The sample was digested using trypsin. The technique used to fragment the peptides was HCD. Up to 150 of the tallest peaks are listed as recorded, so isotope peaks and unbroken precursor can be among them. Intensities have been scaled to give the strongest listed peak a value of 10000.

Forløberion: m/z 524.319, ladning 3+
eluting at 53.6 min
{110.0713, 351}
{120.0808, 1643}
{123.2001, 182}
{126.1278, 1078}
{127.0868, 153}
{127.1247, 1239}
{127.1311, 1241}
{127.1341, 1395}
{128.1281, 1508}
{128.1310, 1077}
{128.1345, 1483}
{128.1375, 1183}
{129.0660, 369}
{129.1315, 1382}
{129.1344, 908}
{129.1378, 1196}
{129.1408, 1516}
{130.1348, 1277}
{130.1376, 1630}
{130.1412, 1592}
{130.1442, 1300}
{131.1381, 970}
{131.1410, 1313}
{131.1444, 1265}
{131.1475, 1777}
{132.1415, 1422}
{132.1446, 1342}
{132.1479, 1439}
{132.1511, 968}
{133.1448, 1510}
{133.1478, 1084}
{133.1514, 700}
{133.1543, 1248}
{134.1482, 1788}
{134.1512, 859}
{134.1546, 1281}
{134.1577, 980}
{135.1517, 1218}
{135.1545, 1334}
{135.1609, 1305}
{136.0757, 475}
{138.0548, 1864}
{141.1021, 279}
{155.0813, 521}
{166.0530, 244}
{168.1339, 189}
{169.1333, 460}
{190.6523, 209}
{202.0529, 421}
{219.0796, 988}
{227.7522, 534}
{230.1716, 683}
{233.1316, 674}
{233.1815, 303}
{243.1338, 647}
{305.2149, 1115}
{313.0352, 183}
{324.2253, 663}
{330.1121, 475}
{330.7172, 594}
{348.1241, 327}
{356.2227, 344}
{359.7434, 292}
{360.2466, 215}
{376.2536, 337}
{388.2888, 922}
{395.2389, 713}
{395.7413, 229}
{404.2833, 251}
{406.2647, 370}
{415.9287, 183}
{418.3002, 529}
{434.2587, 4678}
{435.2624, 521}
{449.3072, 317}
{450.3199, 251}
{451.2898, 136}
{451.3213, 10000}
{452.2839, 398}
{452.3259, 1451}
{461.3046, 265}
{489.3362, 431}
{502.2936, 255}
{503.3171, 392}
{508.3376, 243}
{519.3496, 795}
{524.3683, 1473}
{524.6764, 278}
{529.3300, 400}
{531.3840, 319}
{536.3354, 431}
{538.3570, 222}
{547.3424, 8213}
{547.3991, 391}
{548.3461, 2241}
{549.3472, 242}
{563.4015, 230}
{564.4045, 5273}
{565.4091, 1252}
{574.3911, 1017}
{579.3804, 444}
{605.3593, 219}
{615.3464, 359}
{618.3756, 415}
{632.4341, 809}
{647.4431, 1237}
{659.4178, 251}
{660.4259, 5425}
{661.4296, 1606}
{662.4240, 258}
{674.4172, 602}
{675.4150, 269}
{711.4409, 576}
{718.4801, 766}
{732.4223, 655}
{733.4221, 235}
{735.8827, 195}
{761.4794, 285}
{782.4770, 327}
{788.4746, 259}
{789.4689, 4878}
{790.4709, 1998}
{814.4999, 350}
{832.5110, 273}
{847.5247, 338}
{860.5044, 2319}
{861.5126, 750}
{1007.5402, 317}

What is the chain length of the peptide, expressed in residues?
8 residues long.

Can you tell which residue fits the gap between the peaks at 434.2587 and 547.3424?
The step is 113.0837; leucine or isoleucine (L/I) has residue mass 113.0841 and matches it.

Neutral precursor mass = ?
Evaluating 3 × (m/z − 1.00728) gives 1569.935 Da.

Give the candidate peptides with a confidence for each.
(+304.21)-EIIEAM(+15.99)LK(+304.21) (near certain)

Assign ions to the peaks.
126.13 [reporter ion]; 127.12 [reporter ion]; 127.13 [reporter ion]; 127.13 [reporter ion]; 128.13 [reporter ion]; 128.13 [reporter ion]; 128.13 [reporter ion]; 128.14 [reporter ion]; 129.13 [reporter ion]; 129.13 [reporter ion]; 129.14 [reporter ion]; 129.14 [reporter ion]; 130.13 [reporter ion]; 130.14 [reporter ion]; 130.14 [reporter ion]; 130.14 [reporter ion]; 131.14 [reporter ion]; 131.14 [reporter ion]; 131.14 [reporter ion]; 131.15 [reporter ion]; 132.14 [reporter ion]; 132.14 [reporter ion]; 132.15 [reporter ion]; 132.15 [reporter ion]; 133.14 [reporter ion]; 133.15 [reporter ion]; 133.15 [reporter ion]; 133.15 [reporter ion]; 134.15 [reporter ion]; 134.15 [reporter ion]; 134.15 [reporter ion]; 134.16 [reporter ion]; 135.15 [reporter ion]; 135.15 [reporter ion]; 135.16 [reporter ion]; 219.08 [internal-AM(+15.99)]; 243.13 [internal-IE]; 305.21 [cleaved tag]; 324.23 [y3-CH4SO²⁺]; 330.11 [internal-EAM(+15.99)-H2O]; 348.12 [internal-EAM(+15.99)]; 356.22 [y3²⁺]; 406.26 [a1]; 434.26 [b1]; 435.26 [b1 13C]; 451.32 [y1]; 452.33 [y1 13C]; 519.35 [a2]; 529.33 [b2-H2O]; 547.34 [b2]; 548.35 [b2 13C]; 549.35 [b2 13C2]; 564.40 [y2]; 565.41 [y2 13C]; 632.43 [a3]; 647.44 [y3-CH4SO]; 660.43 [b3]; 661.43 [b3 13C]; 711.44 [y3]; 718.48 [y4-CH4SO]; 782.48 [y4]; 789.47 [b4]; 790.47 [b4 13C]; 832.51 [a5]; 847.52 [y5-CH4SO]; 860.50 [b5]; 861.51 [b5 13C]; 1007.54 [b6]

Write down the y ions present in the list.
y1, y2, y3 and y4.

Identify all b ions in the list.
b1, b2, b3, b4, b5 and b6.

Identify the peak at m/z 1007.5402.
m/z 1007.5402 corresponds to b6, i.e. the first 6 residues (EIIEAM), charge 1+.